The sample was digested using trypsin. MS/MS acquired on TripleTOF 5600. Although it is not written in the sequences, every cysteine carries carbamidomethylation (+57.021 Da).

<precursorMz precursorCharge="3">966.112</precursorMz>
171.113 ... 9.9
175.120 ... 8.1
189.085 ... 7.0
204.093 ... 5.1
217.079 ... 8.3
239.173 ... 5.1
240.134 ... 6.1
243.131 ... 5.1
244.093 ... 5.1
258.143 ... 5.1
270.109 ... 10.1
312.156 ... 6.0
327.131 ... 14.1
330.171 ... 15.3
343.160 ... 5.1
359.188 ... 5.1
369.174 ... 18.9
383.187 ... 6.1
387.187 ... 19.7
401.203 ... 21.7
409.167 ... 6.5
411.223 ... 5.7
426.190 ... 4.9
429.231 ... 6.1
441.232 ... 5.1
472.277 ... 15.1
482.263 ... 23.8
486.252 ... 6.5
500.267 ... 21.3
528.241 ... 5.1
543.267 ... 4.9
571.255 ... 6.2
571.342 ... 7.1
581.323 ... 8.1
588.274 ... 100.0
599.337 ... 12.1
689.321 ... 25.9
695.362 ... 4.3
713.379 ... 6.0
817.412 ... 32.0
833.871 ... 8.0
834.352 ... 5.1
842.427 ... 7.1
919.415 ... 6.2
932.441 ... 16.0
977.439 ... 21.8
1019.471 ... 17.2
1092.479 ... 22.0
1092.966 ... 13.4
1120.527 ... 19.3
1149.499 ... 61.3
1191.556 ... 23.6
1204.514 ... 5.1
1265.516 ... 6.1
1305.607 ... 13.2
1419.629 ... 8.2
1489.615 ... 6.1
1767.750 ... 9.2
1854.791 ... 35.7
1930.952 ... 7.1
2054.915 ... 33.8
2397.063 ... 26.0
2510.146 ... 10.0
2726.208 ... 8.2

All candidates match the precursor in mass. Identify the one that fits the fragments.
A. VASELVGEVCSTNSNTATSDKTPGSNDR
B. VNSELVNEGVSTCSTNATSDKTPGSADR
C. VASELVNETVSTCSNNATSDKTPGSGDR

C - VASELVNETVSTCSNNATSDKTPGSGDR.

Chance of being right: 0.99
Interpreted peaks:
175.120,y1
588.274,y6
689.321,y7
817.412,y8
932.441,y9
1019.471,y10
1120.527,y11
1191.556,y12
1305.607,y13
1419.629,y14
833.871,y16++
1767.750,y17
1854.791,y18
977.439,y19++
2054.915,y20
1092.479,y21++
1149.499,y22++
2397.063,y23
2510.146,y24
2726.208,y26
171.113,b2
258.143,b3
387.187,b4
500.267,b5
599.337,b6
713.379,b7
842.427,b8
571.255,y6-NH3
240.134,b3-H2O
369.174,b4-H2O
482.263,b5-H2O
581.323,b6-H2O
695.362,b7-H2O
472.277,a5
571.342,a6
189.085,ST internal
244.093,NE internal
343.160,VNE internal
401.203,ASEL internal
429.231,SELV internal